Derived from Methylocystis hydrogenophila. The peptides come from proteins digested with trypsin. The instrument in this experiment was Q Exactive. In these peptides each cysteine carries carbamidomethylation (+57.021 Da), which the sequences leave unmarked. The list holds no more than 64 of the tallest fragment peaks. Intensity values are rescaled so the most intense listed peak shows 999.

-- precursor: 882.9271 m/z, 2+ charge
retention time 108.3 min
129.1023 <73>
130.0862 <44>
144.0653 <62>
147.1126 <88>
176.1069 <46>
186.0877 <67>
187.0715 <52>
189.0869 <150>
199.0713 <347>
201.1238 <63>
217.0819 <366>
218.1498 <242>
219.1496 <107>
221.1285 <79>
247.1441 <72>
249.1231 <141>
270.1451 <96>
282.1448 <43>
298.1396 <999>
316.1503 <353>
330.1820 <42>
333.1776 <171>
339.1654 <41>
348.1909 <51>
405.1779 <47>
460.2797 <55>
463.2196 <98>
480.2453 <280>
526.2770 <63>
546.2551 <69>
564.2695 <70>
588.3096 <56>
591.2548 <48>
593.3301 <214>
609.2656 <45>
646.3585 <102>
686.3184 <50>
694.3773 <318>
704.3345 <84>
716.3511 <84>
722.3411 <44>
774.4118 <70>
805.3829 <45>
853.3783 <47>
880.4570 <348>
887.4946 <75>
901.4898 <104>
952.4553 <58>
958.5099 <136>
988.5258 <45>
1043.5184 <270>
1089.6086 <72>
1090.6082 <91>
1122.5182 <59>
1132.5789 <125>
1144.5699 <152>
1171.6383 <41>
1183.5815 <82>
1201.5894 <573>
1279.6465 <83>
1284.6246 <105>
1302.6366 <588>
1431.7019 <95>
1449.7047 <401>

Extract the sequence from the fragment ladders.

The precursor appears at m/z 882.9271 with charge 2+; its neutral mass is 1763.840 Da.

y ions: C-terminus first, starting mass water plus a proton (19.018):
y1 147.1126: +128.0948 = K
y2 218.1498: +71.0372 = A
y3 333.1776: +115.0278 = D
y4 480.2453: +147.0677 = F
y5 593.3301: +113.0848 = L/I
y6 694.3773: +101.0472 = T
y7 880.4570: +186.0797 = W
y8 1043.5184: +163.0614 = Y
y9 1144.5699: +101.0515 = T
y10 1201.5894: +57.0195 = G
y11 1302.6366: +101.0472 = T
y12 1449.7047: +147.0681 = F
End of the y ladder to MH+: 315.14 = a stretch that the mass alone does not identify

b-ion series, N-terminus onward, starting at 1.007 (a proton):
b2 217.0819: +216.0746 = possibly D + T, or E + S
b3 316.1503: +99.0684 = V
b4 463.2196: +147.0693 = F
b5 564.2695: +101.0499 = T
b7 722.3411: +158.0716 = possibly A + S, or G + T

From these steps alone: [216.0746 Da]VFTGTYWTLFDAK. L is written for L/I.

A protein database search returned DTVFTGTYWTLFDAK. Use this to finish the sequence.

216.0746 Da is DT, whose residues add up to 216.075.
Its calculated mass is 1763.841 Da, and the precursor gives 1763.840.

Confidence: 99%
Fragment assignments: 147.1126 y1 +K | 218.1498 y2 +A | 333.1776 y3 +D | 480.2453 y4 +F | 593.3301 y5 +L | 694.3773 y6 +T | 880.4570 y7 +W | 1043.5184 y8 +Y | 1144.5699 y9 +T | 1201.5894 y10 +G | 1302.6366 y11 +T | 1449.7047 y12 +F | 217.0819 b2 +DT | 316.1503 b3 +V | 463.2196 b4 +F | 564.2695 b5 +T | 722.3411 b7 +GT | 129.1023 y1-18 | 130.0862 y1-17 | 201.1238 y2-17 | 1183.5815 y10-18 | 1284.6246 y11-18 | 1431.7019 y12-18 | 716.3511 y12-18^2 | 199.0713 b2-18 | 298.1396 b3-18 | 546.2551 b5-18 | 189.0869 a2 | 219.1496 VF-28 internal | 221.1285 FT-28 internal | 247.1441 VF internal | 249.1231 FT internal | 330.1820 TVF-18 internal | 348.1909 TVF internal
Likely co-fragmented peptide: EGLGQFGSGWVWLEAK/2 at m/z 882.44, with 187.0715 b2 | 460.2797 y4 | 646.3585 y5 | 988.5258 y8 | 1132.5789 y10 | 1279.6465 y11